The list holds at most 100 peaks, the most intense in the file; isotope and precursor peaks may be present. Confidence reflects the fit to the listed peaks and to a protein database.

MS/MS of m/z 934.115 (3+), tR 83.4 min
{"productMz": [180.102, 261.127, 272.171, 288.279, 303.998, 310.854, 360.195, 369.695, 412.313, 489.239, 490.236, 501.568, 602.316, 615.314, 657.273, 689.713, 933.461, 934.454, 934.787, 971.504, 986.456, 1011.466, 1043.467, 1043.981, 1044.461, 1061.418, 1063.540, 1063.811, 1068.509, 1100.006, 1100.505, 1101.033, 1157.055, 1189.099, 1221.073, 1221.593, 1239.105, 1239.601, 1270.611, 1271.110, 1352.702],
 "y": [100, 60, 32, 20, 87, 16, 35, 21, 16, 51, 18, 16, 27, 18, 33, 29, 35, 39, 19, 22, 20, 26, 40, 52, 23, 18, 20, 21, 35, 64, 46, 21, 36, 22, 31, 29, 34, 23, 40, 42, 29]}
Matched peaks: y2 +PR at 272.171, y8 at 971.504, y11 +PHF at 1352.702, y16++ at 986.456, y17++ +N at 1043.467, y18++ +L at 1100.006, y20++ +EI at 1221.073, y21++ +V at 1270.611, b2 +IM(ox) at 261.127, b3 +V at 360.195, b4 +E at 489.239, b5 +I at 602.316, y17-CH4SO++ at 1011.466, y18++ M+1 at 1100.505, y21++ M+1 at 1271.110
Peptide call: IM(ox)VEILNENDNM(ox)PHFIEDTIQPR
Assignment confidence: probable
Modified residues: oxidation on M2 and oxidation on M12
Chemical formula: C120H190N32O41S2
Monoisotopic mass: 2799.3208 Da
Share of listed intensity explained: 41%
Bond coverage: 9 of 22
From protein: Cadherin-related family member 5 isoform X1 (cdhr5-rs, A0A8M9Q131)
Observed mass: 2799.323 Da
Order not fixed by the main ion series: I1-M2, E8-M12, P13-F15, I16-Q21, P22-R23

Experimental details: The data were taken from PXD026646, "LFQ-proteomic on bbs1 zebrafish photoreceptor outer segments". Biological source: Danio rerio. Sample details: material: photoreceptor outer segments (retina); genotype: wild type sibling; time: adult, 5 months; extract: sucrose gradient enriched outer segments. The digest was prepared with trypsin. The mass spectrometer used was Q Exactive HF, with HCD as the fragmentation method.